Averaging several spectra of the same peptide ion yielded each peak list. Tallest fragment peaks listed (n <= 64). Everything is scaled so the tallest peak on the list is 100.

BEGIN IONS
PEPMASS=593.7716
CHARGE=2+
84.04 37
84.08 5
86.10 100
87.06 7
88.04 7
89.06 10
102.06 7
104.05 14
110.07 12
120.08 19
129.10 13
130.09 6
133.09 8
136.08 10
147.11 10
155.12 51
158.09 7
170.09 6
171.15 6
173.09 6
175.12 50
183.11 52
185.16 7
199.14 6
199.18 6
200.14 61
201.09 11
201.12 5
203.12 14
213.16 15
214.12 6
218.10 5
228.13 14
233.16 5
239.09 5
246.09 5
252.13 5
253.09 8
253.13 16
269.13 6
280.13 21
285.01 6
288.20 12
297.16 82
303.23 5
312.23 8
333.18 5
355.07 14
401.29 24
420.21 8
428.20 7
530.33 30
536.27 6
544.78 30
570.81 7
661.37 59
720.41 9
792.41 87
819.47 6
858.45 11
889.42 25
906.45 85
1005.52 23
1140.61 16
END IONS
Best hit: T(ph)VNMMELIR, 99%
Intensity explained: 62%
From protein: ATP synthase subunit beta (atpD, P0ABB4)
Location: 157-165
Order not fixed by the main ion series: none
Marked peaks: 84.04 = E-H2O immonium, 86.10 = L/I immonium, 87.06 = N immonium, 102.06 = E immonium, 104.05 = M immonium, 158.09 = y1-NH3, 175.12 = y1, 183.11 = b2-H3PO4, 214.12 = int. VN, 218.10 = int. NM-CO, 246.09 = int. NM, 253.09 = a2, 288.20 = y2, 297.16 = b3-H3PO4, 401.29 = y3, 428.20 = b4-H3PO4, 530.33 = y4, 544.78 = parent-H3PO4 2+, 661.37 = y5, 792.41 = y6, 889.42 = y7-NH3, 906.45 = y7, 1005.52 = y8

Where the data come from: Source species: Escherichia coli. Fragmentation type: HCD.